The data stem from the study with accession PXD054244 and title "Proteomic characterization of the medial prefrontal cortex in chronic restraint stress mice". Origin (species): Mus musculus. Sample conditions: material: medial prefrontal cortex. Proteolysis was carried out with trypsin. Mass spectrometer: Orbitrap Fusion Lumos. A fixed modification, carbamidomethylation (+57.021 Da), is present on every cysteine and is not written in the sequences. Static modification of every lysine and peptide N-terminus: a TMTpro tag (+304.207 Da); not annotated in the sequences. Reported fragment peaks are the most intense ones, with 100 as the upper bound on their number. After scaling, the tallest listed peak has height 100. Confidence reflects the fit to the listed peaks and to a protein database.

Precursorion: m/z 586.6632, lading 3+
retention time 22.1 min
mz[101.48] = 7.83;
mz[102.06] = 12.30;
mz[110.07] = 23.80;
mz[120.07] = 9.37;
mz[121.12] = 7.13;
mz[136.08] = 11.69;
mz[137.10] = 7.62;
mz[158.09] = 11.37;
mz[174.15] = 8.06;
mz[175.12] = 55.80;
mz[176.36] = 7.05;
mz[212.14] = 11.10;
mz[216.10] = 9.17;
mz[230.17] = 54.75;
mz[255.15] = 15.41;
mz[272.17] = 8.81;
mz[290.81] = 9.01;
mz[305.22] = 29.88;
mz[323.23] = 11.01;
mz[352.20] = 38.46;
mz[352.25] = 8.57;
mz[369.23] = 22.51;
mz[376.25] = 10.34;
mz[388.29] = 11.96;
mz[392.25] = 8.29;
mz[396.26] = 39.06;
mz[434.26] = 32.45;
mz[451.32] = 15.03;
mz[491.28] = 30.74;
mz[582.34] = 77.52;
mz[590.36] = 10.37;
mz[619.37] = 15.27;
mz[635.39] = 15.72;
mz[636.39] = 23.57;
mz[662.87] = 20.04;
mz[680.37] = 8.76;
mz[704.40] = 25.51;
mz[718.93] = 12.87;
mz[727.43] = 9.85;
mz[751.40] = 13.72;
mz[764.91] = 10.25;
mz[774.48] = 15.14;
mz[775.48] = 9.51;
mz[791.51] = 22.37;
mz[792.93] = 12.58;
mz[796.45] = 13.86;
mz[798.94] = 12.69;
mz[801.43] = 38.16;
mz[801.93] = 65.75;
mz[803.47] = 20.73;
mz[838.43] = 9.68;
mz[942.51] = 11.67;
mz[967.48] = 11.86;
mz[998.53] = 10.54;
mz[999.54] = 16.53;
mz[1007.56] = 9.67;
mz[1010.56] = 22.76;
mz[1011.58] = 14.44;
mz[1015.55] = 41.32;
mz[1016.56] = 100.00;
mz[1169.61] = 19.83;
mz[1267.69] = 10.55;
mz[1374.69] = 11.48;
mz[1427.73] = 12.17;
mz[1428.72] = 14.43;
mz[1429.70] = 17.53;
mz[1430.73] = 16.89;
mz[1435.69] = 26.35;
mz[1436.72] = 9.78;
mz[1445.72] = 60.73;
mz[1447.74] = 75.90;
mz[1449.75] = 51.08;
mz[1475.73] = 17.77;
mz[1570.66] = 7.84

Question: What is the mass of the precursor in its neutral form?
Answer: Multiplying (m/z − 1.00728) by 3 gives a neutral mass of 1756.968 Da.

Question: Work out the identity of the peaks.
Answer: {"175.12": "y1+", "791.51": "y4+", "396.26": "y4++", "1267.69": "y8+", "662.87": "y9++", "434.26": "b1+", "491.28": "b2+", "751.40": "b4+", "838.43": "b5+", "967.48": "b6+", "158.09": "y1-NH3+", "774.48": "y4-NH3+", "102.06": "immonium E", "136.08": "immonium Y", "305.22": "tag ion"}

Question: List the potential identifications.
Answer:
- EGPYSEPSKR (confidence 99%)
Probable co-eluting peptide: AVDGGVPPR, charge 2, m/z 586.35; its peaks: y2+ 272.17, y3+ 369.23, y6+ 582.34, b5+ 704.40, b6+ 803.47